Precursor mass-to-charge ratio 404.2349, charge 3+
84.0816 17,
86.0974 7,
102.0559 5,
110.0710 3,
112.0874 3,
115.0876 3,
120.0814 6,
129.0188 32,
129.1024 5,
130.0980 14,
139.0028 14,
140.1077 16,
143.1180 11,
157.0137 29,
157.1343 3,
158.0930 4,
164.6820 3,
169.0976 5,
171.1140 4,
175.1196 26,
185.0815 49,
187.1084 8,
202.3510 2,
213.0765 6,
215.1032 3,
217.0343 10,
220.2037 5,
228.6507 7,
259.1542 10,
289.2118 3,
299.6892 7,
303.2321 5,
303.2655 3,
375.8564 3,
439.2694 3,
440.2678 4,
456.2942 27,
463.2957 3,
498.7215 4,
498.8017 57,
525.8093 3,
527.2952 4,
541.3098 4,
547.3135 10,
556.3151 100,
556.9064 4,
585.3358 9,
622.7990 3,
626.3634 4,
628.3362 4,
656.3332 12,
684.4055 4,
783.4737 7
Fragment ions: 175.1196 y1 +R | 456.2942 y3 +PK[+56.0262] | 228.6507 y3^2+ | 585.3358 y4 +E | 684.4055 y5 +V | 783.4737 y6 +V | 498.8017 y8^2+ +GR | 556.3151 y9^2+ +D | 215.1032 b2 +VD | 527.2952 b5 +GRV | 626.3634 b6 +V | 158.0930 y1-NH3 | 439.2694 y3-NH3 | 547.3135 y9-H2O^2+ | 187.1084 a2 | 102.0559 immonium E | 112.0874 immonium R-NH3
Possible sequences:
* VDGRVVEPK[+56.0262]R (confidence 0.85)
Chemical formula: C52H91N17O16
Calculated mass: 1209.6830 Da
Explained intensity: 47%
Cleavages seen: 7 of 9
Measured neutral mass: 1209.683 Da

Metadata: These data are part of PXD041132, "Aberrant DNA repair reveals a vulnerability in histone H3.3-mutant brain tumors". The analysed material came from Homo sapiens. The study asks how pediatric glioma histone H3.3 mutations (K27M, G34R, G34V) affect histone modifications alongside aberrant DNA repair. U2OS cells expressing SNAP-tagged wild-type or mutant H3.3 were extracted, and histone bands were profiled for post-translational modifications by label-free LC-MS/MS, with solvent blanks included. Conditions of this sample: run type: blank. The digesting enzyme was trypsin. The instrument in this experiment was Q Exactive HF; ions were fragmented by HCD.